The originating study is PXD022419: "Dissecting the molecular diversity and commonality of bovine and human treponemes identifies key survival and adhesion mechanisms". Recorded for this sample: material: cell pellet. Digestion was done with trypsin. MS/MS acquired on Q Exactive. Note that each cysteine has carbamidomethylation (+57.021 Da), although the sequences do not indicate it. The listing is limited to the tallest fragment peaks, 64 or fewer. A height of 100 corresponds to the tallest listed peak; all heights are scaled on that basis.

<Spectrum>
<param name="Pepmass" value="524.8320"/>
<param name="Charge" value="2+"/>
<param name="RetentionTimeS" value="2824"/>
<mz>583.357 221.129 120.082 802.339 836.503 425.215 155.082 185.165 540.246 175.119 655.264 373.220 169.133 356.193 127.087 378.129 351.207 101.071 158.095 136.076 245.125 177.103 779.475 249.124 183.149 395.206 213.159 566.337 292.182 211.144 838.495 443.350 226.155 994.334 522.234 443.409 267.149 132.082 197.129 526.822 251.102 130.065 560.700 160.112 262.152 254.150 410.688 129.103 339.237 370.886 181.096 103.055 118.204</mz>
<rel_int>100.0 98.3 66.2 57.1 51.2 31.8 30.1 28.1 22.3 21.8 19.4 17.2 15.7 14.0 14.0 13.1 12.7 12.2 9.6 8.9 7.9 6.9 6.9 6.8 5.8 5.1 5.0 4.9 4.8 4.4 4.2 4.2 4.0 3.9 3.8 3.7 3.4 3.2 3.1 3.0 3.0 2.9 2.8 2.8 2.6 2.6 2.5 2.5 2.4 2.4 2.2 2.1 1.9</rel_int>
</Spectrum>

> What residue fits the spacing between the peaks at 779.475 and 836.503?
The spacing comes out at 57.028. That corresponds to glycine (G), residue mass 57.021.

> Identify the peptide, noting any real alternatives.
VLGPVPLPTR
Est. probability: 99%

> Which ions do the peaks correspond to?
y5 (583.357), y8 (836.503), a2 (185.165), y1 (175.119), y3 (373.220), y3-NH3 (356.193), y1-NH3 (158.095), y7 (779.475), b2 (213.159), y5-NH3 (566.337), y5^2 (292.182), int GPV (254.150)

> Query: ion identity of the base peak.
The peak at m/z 583.357 is the ion y5, which here means the last 5 residues (PLPTR), charge 1+.

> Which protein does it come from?
Small ribosomal subunit protein uS10 (rpsJ, A0AA87NUS0, Treponema medium), residues 36 to 45.

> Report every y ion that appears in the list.
y1, y3, y5, y7 and y8.